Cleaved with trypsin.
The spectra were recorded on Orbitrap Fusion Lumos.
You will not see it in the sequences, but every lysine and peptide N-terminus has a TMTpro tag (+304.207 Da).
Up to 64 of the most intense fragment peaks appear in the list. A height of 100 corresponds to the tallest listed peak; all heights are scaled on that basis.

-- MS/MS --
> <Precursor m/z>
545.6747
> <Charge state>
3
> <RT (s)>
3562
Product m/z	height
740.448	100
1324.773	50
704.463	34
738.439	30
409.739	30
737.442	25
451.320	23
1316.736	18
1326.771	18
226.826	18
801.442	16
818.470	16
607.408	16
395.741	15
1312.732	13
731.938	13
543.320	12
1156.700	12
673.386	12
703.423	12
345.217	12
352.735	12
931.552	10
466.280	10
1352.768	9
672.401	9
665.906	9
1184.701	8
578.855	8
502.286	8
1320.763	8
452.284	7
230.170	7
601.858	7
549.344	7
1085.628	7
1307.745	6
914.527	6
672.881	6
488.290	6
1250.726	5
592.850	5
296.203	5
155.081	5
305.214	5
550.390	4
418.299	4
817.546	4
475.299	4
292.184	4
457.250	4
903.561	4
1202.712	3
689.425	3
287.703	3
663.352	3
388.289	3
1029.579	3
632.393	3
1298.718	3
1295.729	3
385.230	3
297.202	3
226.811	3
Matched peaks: y1 at 451.320, y2 at 550.390, y3 at 607.408, y4 at 704.463, y4++ at 352.735, y5 at 817.546, b1 at 418.299, b2++ at 287.703, b3 at 689.425, b3++ at 345.217, b4 at 818.470, b4++ at 409.739, b5 at 931.552, b5++ at 466.280, b7 at 1085.628, b7++ at 543.320, b8 at 1184.701, b8++ at 592.850, b3-NH3 at 672.401, b4-NH3 at 801.442, b5-NH3 at 914.527, a5 at 903.561, a8 at 1156.700, cleaved tag at 305.214
Proposed peptide: LRDELPGVK - very strong
Modifications: only the fixed ones; Error: +0.6 ppm; Matched intensity: 36%; Cleavages seen: 8 of 8; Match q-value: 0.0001; Measured neutral mass: 1634.002 Da